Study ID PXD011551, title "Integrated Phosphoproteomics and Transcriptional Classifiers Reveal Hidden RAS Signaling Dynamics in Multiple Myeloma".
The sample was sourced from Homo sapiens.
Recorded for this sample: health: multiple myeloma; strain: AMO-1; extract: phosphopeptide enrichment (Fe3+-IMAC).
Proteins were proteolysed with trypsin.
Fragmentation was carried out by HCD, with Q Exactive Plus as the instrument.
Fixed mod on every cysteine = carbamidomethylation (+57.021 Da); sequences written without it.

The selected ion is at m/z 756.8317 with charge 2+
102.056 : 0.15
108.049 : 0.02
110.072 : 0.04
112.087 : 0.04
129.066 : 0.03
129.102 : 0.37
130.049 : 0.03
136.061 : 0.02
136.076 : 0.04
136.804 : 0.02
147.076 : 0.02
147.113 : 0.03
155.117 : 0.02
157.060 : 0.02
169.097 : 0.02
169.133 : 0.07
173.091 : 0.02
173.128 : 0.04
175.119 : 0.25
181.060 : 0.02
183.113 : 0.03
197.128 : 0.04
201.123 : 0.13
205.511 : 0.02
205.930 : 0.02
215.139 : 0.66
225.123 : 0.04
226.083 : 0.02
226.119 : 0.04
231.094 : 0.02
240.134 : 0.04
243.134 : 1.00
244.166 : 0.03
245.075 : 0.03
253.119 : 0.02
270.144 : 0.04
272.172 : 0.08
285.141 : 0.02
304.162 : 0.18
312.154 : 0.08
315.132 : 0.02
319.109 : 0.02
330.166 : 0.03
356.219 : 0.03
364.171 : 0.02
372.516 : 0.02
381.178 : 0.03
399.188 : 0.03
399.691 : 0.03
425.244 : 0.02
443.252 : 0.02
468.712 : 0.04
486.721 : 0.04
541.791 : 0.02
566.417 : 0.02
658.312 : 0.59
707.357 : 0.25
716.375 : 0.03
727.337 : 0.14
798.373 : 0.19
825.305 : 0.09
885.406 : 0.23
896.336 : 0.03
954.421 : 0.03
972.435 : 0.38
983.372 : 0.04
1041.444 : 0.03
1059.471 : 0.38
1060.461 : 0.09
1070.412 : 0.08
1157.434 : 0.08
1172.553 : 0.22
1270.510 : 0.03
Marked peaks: 175.12 y1, 304.16 y2, 658.31 y5, 825.31 y6, 896.34 y7, 983.37 y8, 1070.41 y9, 1157.43 y10, 1270.51 y11, 243.13 b2, 356.22 b3, 443.25 b4, 727.34 y6-H3PO4, 364.17 y6-H3PO4^2, 798.37 y7-H3PO4, 399.69 y7-H3PO4^2, 885.41 y8-H3PO4, 972.44 y9-H3PO4, 486.72 y9-H3PO4^2, 1059.47 y10-H3PO4, 1172.55 y11-H3PO4, 225.12 b2-H2O, 425.24 b4-H2O, 215.14 a2, 173.13 internal LS-CO, 183.11 internal LS-H2O, 201.12 internal LS, 226.12 internal PQ, 312.15 internal ELS-H2O, 330.17 internal ELS, 102.06 Imm-E, 112.09 Imm-R-NH3
Proposed sequence: LELSSSAS(+79.97)PQEER, firm, 99%
Precursor mass error: -1.1 ppm | Share of listed intensity explained: 75% | Protein: Activating molecule in BECN1-regulated autophagy protein 1 (AMBRA1, Q9C0C7) | Residues: 632-644 | Organism: Homo sapiens | Order not fixed by the main ion series: L1-E2, P9-E11